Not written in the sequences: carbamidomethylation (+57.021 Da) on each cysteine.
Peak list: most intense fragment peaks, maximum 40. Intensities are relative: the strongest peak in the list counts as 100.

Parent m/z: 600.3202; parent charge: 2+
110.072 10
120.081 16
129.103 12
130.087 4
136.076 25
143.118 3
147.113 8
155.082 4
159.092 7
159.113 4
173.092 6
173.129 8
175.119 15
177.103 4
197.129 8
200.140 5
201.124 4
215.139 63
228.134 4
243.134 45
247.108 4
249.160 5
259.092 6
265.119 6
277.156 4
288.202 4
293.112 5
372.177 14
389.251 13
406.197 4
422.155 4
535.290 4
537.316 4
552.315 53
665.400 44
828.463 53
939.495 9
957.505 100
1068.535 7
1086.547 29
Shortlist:
#1 LEEYIYTLR, probability 0.99
Modifications: none
Chemical formula: C56H86N12O17
Calculated monoisotopic mass: 1198.6234 Da
Error: +2.0 ppm
Backbone bonds with an ion: 8 of 8
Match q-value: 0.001
Precursor neutral mass: 1198.626 Da
Cleavage: one end was not made by the enzyme
Fragment matches: 175.119 = y1; 288.202 = y2; 389.251 = y3; 552.315 = y4; 665.400 = y5; 828.463 = y6; 957.505 = y7; 1086.547 = y8; 243.134 = b2; 372.177 = b3; 535.290 = y4-NH3; 939.495 = y7-H2O; 1068.535 = y8-H2O; 215.139 = a2; 247.108 = YT-H2O internal; 249.160 = YI-CO internal; 259.092 = EE internal; 265.119 = YT internal; 277.156 = YI internal; 293.112 = EY internal; 406.197 = EYI internal; 422.155 = EEY internal; 136.076 = Imm-Y

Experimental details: The sample originates from Saccharomyces cerevisiae. Recorded for this sample: material: affinity-purified protein complexes from cell lysate; medium: YPD rich medium; time: grown to OD600 1.0; extract: anti-FLAG or IgG bead affinity purification, on-bead trypsin digest. The protease used was trypsin. Setup: Q Exactive HF, HCD.